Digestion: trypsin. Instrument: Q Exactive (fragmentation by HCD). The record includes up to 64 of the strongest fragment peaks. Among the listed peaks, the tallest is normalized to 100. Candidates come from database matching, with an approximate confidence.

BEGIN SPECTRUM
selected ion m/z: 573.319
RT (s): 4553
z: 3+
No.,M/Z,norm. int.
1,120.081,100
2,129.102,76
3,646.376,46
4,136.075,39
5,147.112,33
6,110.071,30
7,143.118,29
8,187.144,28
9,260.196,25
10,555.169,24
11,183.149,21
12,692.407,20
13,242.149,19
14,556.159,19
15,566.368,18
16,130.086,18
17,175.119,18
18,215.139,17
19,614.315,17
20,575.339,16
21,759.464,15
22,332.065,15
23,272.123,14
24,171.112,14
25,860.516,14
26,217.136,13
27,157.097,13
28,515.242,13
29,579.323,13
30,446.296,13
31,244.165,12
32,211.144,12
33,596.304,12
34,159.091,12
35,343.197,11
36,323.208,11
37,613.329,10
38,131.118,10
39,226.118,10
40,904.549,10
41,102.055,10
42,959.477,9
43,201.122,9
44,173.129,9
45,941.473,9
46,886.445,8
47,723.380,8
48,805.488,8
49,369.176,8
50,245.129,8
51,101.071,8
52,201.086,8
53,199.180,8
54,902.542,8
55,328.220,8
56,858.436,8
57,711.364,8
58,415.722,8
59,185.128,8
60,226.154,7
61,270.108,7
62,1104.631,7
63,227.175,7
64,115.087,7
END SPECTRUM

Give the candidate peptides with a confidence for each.
VGDVKDPFTIAESVLK (99%)

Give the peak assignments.
147.112,y1
260.196,y2
446.296,y4
575.339,y5
646.376,y6
759.464,y7
860.516,y8
1104.631,y10
157.097,b2
272.123,b3
614.315,b6
711.364,b7
858.436,b8
959.477,b9
130.086,y1-NH3
215.139,y4-NH3^2+
596.304,b6-H2O
941.473,b9-H2O
129.102,a2
185.128,internal IA
201.086,internal AE
245.129,internal PF
343.197,internal DVK
102.055,imm E
120.081,imm F

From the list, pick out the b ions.
b2, b3, b6, b7, b8 and b9.